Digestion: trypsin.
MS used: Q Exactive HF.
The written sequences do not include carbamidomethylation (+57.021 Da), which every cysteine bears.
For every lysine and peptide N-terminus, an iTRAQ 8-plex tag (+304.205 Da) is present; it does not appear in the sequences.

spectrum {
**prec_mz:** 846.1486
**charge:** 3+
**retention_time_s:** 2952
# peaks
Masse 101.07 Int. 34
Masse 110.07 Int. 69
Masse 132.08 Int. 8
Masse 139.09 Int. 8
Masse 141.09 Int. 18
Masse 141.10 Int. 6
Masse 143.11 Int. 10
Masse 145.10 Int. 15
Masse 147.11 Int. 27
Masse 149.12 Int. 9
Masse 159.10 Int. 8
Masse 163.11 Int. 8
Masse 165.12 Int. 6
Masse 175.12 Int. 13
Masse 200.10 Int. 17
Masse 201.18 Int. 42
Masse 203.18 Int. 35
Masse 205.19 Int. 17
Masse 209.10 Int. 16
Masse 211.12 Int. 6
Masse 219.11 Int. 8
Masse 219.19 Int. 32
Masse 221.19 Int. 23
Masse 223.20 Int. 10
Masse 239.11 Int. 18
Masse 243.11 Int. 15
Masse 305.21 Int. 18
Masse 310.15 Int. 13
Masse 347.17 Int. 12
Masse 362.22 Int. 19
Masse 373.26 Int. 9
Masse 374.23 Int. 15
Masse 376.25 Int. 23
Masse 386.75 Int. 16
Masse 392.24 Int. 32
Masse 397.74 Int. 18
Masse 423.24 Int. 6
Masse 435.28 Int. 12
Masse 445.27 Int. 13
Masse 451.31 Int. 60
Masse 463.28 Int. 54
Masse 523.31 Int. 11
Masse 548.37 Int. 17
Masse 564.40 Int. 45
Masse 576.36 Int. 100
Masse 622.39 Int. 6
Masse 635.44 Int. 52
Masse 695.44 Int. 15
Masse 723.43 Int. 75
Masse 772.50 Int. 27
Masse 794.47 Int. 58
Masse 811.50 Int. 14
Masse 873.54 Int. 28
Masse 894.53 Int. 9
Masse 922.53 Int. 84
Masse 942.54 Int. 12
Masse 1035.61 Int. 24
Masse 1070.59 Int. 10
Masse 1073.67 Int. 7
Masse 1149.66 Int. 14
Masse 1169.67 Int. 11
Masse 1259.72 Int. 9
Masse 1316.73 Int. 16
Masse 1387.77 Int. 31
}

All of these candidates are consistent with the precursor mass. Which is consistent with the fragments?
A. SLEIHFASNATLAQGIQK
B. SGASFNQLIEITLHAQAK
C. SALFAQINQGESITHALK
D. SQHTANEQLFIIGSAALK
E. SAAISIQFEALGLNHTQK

Choice C (SALFAQINQGESITHALK).

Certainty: very high
Peaks accounted for:
101.07: imm. Q
110.07: imm. H
200.10: internal AQ
209.10: internal HA
211.12: internal TH-CO
219.11: internal FA
239.11: internal TH
243.11: internal NQ
305.21: intact tag
310.15: internal THA
347.17: internal FAQ
386.75: y4++
392.24: b1
435.28: a2
445.27: b2-H2O
451.31: y1
463.28: b2
548.37: a3
564.40: y2
576.36: b3
635.44: y3
695.44: a4
723.43: b4
772.50: y4
794.47: b5
873.54: y5
894.53: a6
922.53: b6
1035.61: b7
1073.67: y7
1149.66: b8
1259.72: y9
1316.73: b10-H2O
1387.77: y10